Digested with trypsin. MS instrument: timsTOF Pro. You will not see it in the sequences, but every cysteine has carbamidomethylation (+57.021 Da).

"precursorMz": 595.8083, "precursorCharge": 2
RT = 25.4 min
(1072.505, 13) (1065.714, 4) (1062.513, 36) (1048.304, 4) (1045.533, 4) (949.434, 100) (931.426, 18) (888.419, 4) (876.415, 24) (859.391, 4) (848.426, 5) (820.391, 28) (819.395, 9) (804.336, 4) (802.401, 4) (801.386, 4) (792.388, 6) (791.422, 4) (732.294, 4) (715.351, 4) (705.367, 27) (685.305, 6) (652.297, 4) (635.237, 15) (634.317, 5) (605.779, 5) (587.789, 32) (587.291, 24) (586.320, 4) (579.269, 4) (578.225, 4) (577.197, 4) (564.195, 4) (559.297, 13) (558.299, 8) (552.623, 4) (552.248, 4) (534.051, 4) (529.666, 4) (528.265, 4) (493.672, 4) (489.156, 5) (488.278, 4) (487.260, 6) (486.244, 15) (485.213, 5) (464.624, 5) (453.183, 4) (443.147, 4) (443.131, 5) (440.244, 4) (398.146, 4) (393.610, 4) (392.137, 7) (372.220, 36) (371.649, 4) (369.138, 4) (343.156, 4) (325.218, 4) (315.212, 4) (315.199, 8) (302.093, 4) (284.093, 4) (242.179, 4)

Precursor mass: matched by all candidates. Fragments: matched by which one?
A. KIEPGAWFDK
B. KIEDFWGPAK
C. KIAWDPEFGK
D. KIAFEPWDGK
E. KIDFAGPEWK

It is B, KIEDFWGPAK. Matches among the b and y ions: 3 for A, 9 for B, 2 for C, 2 for D and 3 for E.

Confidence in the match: 99%
Labelled peaks: 315.199 [y3], 372.220 [y4], 558.299 [y5], 587.291 [parent-NH3²⁺], 587.789 [parent-NH3²⁺ isotope], 705.367 [y6], 801.386 [b6-H2O], 819.395 [b6], 820.391 [y7], 848.426 [a7], 859.391 [b7-NH3], 876.415 [b7], 931.426 [y8-H2O], 949.434 [y8], 1062.513 [y9]